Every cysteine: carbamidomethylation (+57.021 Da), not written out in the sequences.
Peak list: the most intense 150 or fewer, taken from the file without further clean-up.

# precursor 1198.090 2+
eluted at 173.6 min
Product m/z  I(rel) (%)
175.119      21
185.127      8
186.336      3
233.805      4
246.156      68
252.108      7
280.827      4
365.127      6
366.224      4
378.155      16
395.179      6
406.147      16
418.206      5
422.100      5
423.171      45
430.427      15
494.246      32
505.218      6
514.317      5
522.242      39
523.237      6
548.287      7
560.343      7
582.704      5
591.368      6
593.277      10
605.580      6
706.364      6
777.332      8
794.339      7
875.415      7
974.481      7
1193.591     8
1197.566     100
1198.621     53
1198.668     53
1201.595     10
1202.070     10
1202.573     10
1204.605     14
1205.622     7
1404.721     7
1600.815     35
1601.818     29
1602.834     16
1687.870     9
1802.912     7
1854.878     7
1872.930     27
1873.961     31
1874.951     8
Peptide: NGNHVAN(+0.98)SPVSIMVVQSEIGDAR
Chance of being right: 80%
Other possibilities: NGNHVANSPVSIMVVQSEIGDAR via the M+1 peak, 15%
Measured neutral mass: 2394.165 Da
What each peak is for the first candidate:
175.12 y1
246.16 y2
252.11 int(NH)
395.18 a4
406.15 b4-NH3
418.21 y4
423.17 b4
494.25 a5
505.22 b5-NH3
522.24 b5
593.28 b6
777.33 b8-H2O
875.42 y8
974.48 y9
1204.61 y11
1404.72 y13
1600.82 y15
1601.82 y15 iso1
1602.83 y15 iso2
1687.87 y16
1802.91 y17
1873.96 y18
1874.95 y18 iso1

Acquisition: The material is from Homo sapiens. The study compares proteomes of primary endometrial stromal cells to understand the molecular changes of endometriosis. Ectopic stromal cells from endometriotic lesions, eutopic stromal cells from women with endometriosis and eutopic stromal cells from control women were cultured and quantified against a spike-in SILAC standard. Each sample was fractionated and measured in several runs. Experimental condition: material: eutopic endometrial stromal cells; method: SILAC spike-in standard, Q Exactive LC-MS/MS. The sample was digested using trypsin. Spectra were acquired by HCD fragmentation.